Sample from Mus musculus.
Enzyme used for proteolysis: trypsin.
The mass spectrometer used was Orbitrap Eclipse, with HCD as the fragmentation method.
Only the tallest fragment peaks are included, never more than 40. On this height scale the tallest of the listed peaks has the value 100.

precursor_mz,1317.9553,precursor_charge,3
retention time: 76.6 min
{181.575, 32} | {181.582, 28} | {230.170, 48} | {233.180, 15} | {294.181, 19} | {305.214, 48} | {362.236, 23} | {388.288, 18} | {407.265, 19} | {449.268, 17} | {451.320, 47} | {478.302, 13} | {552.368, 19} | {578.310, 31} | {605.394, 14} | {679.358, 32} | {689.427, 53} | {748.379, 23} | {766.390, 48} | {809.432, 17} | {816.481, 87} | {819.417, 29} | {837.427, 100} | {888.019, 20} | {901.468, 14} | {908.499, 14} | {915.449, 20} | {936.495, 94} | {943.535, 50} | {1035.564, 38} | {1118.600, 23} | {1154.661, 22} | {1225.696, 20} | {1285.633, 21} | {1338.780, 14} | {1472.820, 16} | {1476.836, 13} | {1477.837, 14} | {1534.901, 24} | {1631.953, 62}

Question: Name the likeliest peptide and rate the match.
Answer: [TMTpro]-GSETSAVVT[Phospho]EEDDDDEDAAPPVIAPRPDHTK[TMTpro]
Match confidence: 99%
Other contenders: nothing close

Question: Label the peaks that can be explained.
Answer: b6 at 837.43, b7 at 936.50, y12(2+) at 816.48, y12 at 1631.95, y3 at 689.43, b5 at 766.39, tag ion at 305.21, y1 at 451.32, b8 at 1035.56, b4 at 679.36, b3 at 578.31, b6-H2O at 819.42, y11 at 1534.90, b9-H3PO4 at 1118.60, b1 at 362.24, b5-H2O at 748.38, y7 at 1154.66, y8 at 1225.70, y2 at 552.37, internal PPV at 294.18, internal PPVI at 407.27, a6 at 809.43, b2 at 449.27, y9 at 1338.78, a7 at 908.50, internal PPVIA at 478.30

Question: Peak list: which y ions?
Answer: y1, y2, y3, y7, y8, y9, y11 and y12.

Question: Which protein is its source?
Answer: Serine/threonine-protein kinase PAK 2 (Pak2, Q8CIN4), residues 161 to 191.

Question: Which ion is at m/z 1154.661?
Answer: Assignment for m/z 1154.661: y7, i.e. the last 7 residues (PRPDHTK), charge 1+.